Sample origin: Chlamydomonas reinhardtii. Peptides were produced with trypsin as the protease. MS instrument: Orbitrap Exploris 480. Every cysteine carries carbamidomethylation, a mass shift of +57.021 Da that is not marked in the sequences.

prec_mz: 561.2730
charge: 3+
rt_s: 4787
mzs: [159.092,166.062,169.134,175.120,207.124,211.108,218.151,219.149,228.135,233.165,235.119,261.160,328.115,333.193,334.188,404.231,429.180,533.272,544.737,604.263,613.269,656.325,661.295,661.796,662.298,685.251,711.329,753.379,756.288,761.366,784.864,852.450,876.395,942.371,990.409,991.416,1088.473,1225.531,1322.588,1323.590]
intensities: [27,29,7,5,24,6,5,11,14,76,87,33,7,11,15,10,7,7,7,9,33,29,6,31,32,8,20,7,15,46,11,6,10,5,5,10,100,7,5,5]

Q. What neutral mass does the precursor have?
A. 1680.797 Da [(m/z − 1.00728) × 3].

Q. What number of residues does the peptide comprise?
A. The peptide has 14 residues.

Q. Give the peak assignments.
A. 333.19 [y2], 404.23 [y3], 533.27 [y4], 761.37 [y6], 876.40 [y7], 991.42 [y8], 1088.47 [y9], 544.74 [y9^2], 1225.53 [y10], 613.27 [y10^2], 1322.59 [y11], 661.80 [y11^2], 711.33 [y12^2], 784.86 [y13^2], 261.16 [b2], 604.26 [y10-H2O^2], 233.17 [a2], 207.12 [int. PH-CO], 235.12 [int. PH], 328.12 [int. PDD], 334.19 [int. VPH], 429.18 [int. PMEA], 685.25 [int. PDDPME], 159.09 [Imm-W], 662.30 [y11^2 13C], 1323.59 [y11 13C]

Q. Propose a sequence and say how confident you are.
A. LFVPHPDDPMEAWK - 99%

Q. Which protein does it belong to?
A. Phosphoinositide phospholipase C (plc, I6PEB9), residues 145 to 158.

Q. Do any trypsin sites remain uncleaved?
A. None were missed.

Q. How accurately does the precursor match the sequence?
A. The m/z calculates to 561.2729, so the error is +0.1 ppm.